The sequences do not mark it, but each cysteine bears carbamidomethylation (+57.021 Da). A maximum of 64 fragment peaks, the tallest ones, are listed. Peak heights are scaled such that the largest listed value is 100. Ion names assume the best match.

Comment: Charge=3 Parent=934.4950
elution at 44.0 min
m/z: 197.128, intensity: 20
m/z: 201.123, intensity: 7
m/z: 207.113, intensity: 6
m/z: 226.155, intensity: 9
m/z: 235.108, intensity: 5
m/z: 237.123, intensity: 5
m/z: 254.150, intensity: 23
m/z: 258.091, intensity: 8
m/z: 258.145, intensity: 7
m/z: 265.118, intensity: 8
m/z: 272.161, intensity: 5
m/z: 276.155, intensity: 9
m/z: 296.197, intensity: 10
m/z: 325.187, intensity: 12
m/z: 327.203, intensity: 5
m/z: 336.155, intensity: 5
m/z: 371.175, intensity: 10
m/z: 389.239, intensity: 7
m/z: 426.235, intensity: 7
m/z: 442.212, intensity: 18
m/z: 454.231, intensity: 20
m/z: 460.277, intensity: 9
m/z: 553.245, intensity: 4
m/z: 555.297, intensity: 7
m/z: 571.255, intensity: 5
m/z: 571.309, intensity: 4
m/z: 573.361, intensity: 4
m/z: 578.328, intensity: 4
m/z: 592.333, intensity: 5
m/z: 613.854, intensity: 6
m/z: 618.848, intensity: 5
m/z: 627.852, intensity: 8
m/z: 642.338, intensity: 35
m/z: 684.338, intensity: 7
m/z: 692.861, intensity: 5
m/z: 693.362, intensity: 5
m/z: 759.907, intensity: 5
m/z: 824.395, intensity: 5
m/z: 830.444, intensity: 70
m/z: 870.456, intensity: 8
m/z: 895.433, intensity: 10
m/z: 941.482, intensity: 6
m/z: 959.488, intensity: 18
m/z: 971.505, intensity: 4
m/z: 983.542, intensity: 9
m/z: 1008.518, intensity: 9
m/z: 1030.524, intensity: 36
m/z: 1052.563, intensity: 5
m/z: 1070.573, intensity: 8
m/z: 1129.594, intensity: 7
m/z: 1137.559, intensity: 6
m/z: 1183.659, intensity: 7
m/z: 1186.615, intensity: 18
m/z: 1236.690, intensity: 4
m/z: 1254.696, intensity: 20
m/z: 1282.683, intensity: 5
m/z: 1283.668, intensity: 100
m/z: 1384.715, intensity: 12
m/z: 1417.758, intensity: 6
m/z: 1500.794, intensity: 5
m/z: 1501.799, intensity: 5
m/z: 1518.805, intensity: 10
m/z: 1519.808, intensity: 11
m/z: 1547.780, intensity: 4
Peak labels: 276.155 [y2], 389.239 [y3], 460.277 [y4], 573.361 [y5], 830.444 [y7], 959.488 [y8], 1030.524 [y9], 1129.594 [y10], 1186.615 [y11], 1283.668 [y12], 642.338 [y12^2], 1384.715 [y13], 692.861 [y13^2], 1547.780 [y14], 197.128 [b2], 296.197 [b3], 870.456 [b8], 983.542 [b9], 1070.573 [b10], 1183.659 [b11], 592.333 [b11^2], 1254.696 [b12], 627.852 [b12^2], 1417.758 [b13], 1518.805 [b14], 759.907 [b14^2], 258.145 [y2-H2O], 941.482 [y8-H2O], 1052.563 [b10-H2O], 1236.690 [b12-H2O], 618.848 [b12-H2O^2], 1500.794 [b14-H2O], 201.123 [internal-LS], 207.113 [internal-AY-CO], 235.108 [internal-AY], 237.123 [internal-YT-CO], 254.150 [internal-PGV], 258.091 [internal-PC], 265.118 [internal-YT], 272.161 [internal-SLA], 325.187 [internal-PGVA], 336.155 [internal-AYT], 371.175 [internal-PCL], 442.212 [internal-PCLA], 454.231 [internal-PGVAE], 555.297 [internal-PCLAI], 684.338 [internal-PCLAIQ(+0.98)], 693.362 [y13^2 isotope], 1501.799 [b14-H2O isotope], 1519.808 [b14 isotope]
Sequences that fit:
1. VPVSTKEELSLAYTPGVAEPCLAIQ(+0.98)K [confident]
Chemical formula: C125H205N29O41S
Share of listed intensity explained: 89%
Cleavages seen: 18 of 25
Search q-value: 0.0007
Protein match: Malic protein NAD-binding protein (Cthe_0344, A3DCA3)
Residues: 24-49
Organism: Acetivibrio thermocellus
Precursor neutral mass: 2800.463 Da
Stretches of unproven order: V1-P2, S4-E8, P20-C21, Q25-K26

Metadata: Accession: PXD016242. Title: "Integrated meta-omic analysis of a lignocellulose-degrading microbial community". Cells separated from substrate by centrifugation, bead-beating lysis, SDS-PAGE with each lane cut into 16 slices, in-gel trypsin digestion, C18 desalting; nanoLC-MS/MS on Q Exactive, 90 min gradient, data-dependent top-10, label-free quantification. Conditions of this sample: organism: SEM1b microbial consortium (Ruminiclostridium thermocellum, Coprothermobacter proteolyticus, Methanothermobacter thermautotrophicus and others); material: cells from culture; medium: spruce cellulose medium; time: 23 h. The digestion used trypsin. The instrument in this experiment was Q Exactive; ions were fragmented by HCD.